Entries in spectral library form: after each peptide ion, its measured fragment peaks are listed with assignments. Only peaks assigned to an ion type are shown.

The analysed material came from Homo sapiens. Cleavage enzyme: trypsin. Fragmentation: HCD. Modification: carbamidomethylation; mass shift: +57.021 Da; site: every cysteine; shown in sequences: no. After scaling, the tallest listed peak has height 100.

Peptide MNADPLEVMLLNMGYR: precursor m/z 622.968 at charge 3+
102.0555 22 imm(E)
104.0534 54 imm(M)
136.0759 20 imm(Y)
175.1192 33 y1
183.1497 11 int PL-CO
211.1445 11 int PL
243.1341 11 int LE
246.0912 16 b2
340.1868 31 int PLE
395.2042 29 y3
432.1559 13 b4
439.2559 16 int PLEV
526.2458 28 y4
640.2881 100 y5
753.3717 95 y6
771.3339 40 b7
866.4559 64 y7
870.4017 43 b8
997.4971 39 y8
1001.4453 16 b9
1096.5662 14 y9
Match probability: 99%

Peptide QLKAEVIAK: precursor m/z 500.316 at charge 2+
101.0718 10 a1
129.1029 100 y1-H2O
130.0869 29 y1-NH3
147.1134 38 y1
200.1401 9 y2-H2O
201.1242 24 y2-NH3
214.1559 12 a2
218.1509 27 y2
224.1404 14 b2-H2O
300.1574 11 int AEV
331.2358 7 y3
424.2576 6 b4-NH3
491.3102 23 p-H2O++
552.3162 7 b5-H2O
553.3035 7 b5-NH3
630.3848 15 y6
651.3849 11 b6-H2O
652.3726 12 b6-NH3
764.4690 8 b7-H2O
Match probability: 99%

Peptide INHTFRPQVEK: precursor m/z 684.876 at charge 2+
110.0722 100 imm(H)
129.1029 49 y1-H2O
130.0869 18 y1-NH3
147.1132 33 y1
226.1192 10 int PQ
258.1466 17 y2-H2O
365.1942 16 b3
489.2547 12 b8-NH3++
562.3066 19 y9-H2O++
571.3123 28 y9++
600.3338 15 y5
603.3153 17 b10-NH3++
628.3361 13 y10++
628.8367 16 y10++ isotope
903.5081 33 y7
1004.5558 53 y8
1141.6089 10 y9
1142.6128 13 y9 isotope
Match probability: 99%